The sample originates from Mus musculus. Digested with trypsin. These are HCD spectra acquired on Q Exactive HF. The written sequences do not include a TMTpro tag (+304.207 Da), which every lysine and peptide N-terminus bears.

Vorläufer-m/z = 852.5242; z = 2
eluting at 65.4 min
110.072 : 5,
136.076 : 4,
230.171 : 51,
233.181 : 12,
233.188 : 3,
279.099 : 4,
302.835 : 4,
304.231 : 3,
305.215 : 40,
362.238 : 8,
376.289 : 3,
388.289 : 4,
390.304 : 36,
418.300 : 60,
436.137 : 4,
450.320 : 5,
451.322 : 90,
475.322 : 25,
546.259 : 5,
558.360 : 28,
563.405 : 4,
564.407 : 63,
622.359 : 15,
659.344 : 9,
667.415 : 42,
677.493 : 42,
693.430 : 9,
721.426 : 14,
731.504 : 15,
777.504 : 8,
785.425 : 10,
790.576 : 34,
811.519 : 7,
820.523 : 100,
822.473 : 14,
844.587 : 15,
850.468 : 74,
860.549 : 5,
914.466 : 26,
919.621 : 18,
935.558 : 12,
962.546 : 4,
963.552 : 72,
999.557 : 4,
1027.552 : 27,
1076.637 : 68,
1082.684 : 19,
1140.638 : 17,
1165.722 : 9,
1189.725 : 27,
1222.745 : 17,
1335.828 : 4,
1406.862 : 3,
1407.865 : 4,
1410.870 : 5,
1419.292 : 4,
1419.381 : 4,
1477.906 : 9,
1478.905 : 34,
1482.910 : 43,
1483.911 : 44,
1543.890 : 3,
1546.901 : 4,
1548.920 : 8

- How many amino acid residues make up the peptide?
  A total of 9 residues.

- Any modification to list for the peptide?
  Yes (oxidation on M3).

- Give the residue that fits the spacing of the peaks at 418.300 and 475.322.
  Delta = 57.022; match: glycine (G) (residue mass 57.021).

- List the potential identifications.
  LGM(+15.99)YELLLK
Match probability: 99%

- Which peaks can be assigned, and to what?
  451.322: y1 | 564.407: y2 | 677.493: y3 | 790.576: y4 | 919.621: y5 | 1082.684: y6 | 418.300: b1 | 475.322: b2 | 622.359: b3 | 785.425: b4 | 914.466: b5 | 1027.552: b6 | 1140.638: b7 | 1165.722: y7-CH4SO | 1222.745: y8-CH4SO | 558.360: b3-CH4SO | 721.426: b4-CH4SO | 850.468: b5-CH4SO | 963.552: b6-CH4SO | 1076.637: b7-CH4SO | 1189.725: b8-CH4SO | 390.304: a1 | 999.557: a6 | 820.523: precursor-CH4SO(2+) | 136.076: Y immonium | 305.215: cleaved tag

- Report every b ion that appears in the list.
  b1, b2, b3, b4, b5, b6 and b7.